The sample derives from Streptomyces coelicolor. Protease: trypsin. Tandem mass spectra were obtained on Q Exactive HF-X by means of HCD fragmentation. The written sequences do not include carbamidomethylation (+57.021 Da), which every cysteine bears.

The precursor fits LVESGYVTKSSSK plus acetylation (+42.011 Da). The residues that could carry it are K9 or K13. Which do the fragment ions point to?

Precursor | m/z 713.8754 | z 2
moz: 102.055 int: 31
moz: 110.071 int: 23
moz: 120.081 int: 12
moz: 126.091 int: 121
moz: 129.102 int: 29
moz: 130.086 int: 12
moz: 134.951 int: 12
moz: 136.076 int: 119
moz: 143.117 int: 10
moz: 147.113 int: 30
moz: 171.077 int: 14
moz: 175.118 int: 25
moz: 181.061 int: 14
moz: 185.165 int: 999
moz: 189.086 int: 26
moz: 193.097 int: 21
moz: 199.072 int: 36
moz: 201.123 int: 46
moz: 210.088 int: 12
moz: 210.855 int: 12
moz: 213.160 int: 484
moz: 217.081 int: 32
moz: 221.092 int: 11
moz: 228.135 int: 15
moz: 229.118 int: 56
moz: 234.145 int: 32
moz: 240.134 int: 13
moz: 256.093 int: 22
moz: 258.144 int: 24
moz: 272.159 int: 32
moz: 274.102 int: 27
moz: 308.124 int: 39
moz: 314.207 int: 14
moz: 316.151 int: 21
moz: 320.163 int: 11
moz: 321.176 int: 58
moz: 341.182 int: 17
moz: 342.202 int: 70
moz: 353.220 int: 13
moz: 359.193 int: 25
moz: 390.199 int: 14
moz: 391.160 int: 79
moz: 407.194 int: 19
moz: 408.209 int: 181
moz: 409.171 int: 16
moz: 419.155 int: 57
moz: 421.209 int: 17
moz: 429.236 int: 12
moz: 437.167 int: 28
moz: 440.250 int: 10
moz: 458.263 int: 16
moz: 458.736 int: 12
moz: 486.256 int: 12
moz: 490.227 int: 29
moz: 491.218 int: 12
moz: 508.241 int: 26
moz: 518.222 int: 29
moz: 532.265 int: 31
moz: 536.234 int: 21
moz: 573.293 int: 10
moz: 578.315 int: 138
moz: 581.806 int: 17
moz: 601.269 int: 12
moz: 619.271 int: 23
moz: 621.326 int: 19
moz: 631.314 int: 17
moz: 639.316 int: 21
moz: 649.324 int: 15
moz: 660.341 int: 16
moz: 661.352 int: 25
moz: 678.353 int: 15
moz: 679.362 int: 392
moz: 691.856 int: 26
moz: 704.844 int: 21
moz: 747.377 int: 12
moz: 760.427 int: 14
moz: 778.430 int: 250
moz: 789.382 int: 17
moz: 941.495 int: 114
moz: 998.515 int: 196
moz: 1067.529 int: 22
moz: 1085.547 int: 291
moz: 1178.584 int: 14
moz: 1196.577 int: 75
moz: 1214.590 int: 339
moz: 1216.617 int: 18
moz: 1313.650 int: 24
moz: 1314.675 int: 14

Take y2 at 234.145, y3 at 321.176 and y4 at 408.209: this evidence fits K9 and not K13. LVESGYVTK(+42.01)SSSK, with K9 as the site.

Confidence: 99%
Fragment matches:
| m/z | ion |
|---|---|
| 102.055 | imm(E) |
| 126.091 | imm(K(ac)-NH3) |
| 129.102 | y1-H2O |
| 130.086 | y1-NH3 |
| 136.076 | imm(Y) |
| 143.117 | imm(K(ac)) |
| 147.113 | y1 |
| 185.165 | a2 |
| 189.086 | ES-CO internal |
| 193.097 | GY-CO internal |
| 199.072 | ES-H2O internal |
| 201.123 | VT internal |
| 213.160 | b2 |
| 217.081 | ES internal |
| 221.092 | GY internal |
| 229.118 | VE internal |
| 234.145 | y2 |
| 240.134 | K(+42.01)S-H2O internal |
| 256.093 | ESG-H2O internal |
| 258.144 | K(+42.01)S internal |
| 272.159 | TK(+42.01) internal |
| 274.102 | ESG internal |
| 308.124 | SGY internal |
| 314.207 | a3 |
| 316.151 | VES internal |
| 320.163 | GYV internal |
| 321.176 | y3 |
| 341.182 | TK(+42.01)S-H2O internal |
| 342.202 | b3 |
| 359.193 | TK(+42.01)S internal |
| 390.199 | y4-H2O |
| 407.194 | SGYV internal |
| 408.209 | y4 |
| 421.209 | GYVT internal |
| 429.236 | b4 |
| 437.167 | ESGY internal |
| 458.263 | a5 |
| 486.256 | b5 |
| 578.315 | y5 |
| 621.326 | a6 |
| 631.314 | b6-H2O |
| 649.324 | b6 |
| 661.352 | y6-H2O |
| 679.362 | y6 |
| 760.427 | y7-H2O |
| 778.430 | y7 |
| 941.495 | y8 |
| 998.515 | y9 |
| 1067.529 | y10-H2O |
| 1085.547 | y10 |
| 1196.577 | y11-H2O |
| 1214.590 | y11 |
| 1313.650 | y12 |